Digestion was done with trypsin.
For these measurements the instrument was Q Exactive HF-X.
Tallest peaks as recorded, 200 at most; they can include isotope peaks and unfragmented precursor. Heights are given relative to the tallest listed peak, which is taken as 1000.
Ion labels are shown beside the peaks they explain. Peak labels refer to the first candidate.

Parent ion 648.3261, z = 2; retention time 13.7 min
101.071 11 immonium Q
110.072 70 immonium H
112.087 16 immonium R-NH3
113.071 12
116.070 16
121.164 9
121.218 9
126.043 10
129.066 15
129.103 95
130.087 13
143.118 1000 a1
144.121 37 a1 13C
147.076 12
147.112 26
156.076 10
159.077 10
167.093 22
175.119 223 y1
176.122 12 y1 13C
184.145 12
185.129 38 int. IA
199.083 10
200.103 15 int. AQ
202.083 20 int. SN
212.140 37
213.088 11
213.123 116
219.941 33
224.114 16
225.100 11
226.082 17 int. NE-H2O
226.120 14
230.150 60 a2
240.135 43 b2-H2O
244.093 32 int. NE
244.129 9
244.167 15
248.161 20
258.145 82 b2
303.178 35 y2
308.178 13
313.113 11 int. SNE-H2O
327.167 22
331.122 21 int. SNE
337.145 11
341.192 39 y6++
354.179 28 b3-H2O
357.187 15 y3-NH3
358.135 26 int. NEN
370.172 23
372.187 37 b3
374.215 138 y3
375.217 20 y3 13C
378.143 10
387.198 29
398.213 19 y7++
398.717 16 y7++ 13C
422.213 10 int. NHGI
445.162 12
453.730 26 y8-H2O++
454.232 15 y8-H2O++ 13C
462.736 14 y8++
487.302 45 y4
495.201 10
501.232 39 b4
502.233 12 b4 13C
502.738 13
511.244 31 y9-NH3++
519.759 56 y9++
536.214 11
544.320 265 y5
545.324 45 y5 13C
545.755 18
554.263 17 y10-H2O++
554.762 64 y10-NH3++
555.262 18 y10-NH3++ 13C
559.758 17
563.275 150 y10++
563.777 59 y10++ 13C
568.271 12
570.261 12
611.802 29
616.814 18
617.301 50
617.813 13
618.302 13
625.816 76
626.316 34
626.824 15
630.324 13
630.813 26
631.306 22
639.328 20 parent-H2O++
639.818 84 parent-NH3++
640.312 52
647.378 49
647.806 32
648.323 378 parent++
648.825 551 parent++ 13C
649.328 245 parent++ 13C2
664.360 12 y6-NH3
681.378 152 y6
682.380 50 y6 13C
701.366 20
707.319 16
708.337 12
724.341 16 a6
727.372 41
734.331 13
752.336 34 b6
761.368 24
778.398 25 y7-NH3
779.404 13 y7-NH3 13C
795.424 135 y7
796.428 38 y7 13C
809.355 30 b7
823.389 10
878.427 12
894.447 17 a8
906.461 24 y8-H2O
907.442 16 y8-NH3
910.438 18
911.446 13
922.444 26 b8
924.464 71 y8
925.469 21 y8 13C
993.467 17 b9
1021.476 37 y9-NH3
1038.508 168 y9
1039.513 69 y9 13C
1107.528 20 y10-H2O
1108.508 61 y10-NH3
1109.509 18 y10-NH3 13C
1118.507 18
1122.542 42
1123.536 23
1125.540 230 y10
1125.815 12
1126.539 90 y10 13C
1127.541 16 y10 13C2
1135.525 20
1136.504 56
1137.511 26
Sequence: (cam)-LSNENHGIAQR [0.80]